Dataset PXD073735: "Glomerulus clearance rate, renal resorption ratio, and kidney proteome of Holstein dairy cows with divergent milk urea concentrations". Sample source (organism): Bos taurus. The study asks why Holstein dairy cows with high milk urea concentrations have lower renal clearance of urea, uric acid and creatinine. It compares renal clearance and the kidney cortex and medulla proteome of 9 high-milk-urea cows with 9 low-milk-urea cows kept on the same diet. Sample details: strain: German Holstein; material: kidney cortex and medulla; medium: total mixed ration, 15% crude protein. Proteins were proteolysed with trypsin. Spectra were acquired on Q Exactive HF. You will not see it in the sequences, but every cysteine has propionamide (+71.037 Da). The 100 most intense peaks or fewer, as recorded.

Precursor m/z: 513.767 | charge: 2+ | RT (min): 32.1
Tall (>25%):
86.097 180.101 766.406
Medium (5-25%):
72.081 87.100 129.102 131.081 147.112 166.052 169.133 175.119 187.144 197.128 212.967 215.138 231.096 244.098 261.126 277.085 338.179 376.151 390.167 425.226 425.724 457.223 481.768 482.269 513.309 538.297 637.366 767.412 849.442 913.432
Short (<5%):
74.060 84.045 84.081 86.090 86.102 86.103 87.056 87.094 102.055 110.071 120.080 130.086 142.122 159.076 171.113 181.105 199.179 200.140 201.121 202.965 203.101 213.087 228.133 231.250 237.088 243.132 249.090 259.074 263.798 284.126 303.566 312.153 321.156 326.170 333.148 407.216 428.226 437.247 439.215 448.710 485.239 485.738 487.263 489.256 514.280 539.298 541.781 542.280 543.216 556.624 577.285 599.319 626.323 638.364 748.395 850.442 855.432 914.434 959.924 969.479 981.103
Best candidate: IM[Oxidation]EVTVYR
Posterior probability: 99%
Runners-up: none
Modifications: oxidation on M2; Molecular formula: C45H75N11O14S; Monoisotopic mass: 1025.5216 Da; Intensity explained: 62%; Backbone bonds with an ion: 7 of 7; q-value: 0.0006; From protein: Transmembrane glycoprotein NMB (GPNMB, A0AAA9T0T2); Taxon: Bos taurus; Cleavage: one end was not made by the enzyme
Peak annotations:
* 72.08 = Imm-V
* 74.06 = Imm-T
* 84.05 = Imm-E-H2O
* 86.10 = Imm-L/I
* 102.06 = Imm-E
* 175.12 = y1
* 197.13 = b2-CH4SO
* 201.12 = internal VT
* 249.09 = internal M[Oxidation]E-CO
* 259.07 = internal M[Oxidation]E-H2O
* 261.13 = b2
* 277.09 = internal M[Oxidation]E
* 321.16 = y2-NH3
* 326.17 = b3-CH4SO
* 338.18 = y2
* 376.15 = internal M[Oxidation]EV
* 390.17 = b3
* 425.23 = y7-CH4SO++
* 425.72 = y7-CH4SO++ isotope
* 437.25 = y3
* 448.71 = y7-NH3++
* 457.22 = y7++
* 481.77 = p-CH4SO++
* 482.27 = p-CH4SO++ isotope
* 538.30 = y4
* 539.30 = y4 isotope
* 637.37 = y5
* 638.36 = y5 isotope
* 748.40 = y6-H2O
* 766.41 = y6
* 767.41 = y6 isotope
* 849.44 = y7-CH4SO
* 850.44 = y7-CH4SO isotope
* 913.43 = y7
* 914.43 = y7 isotope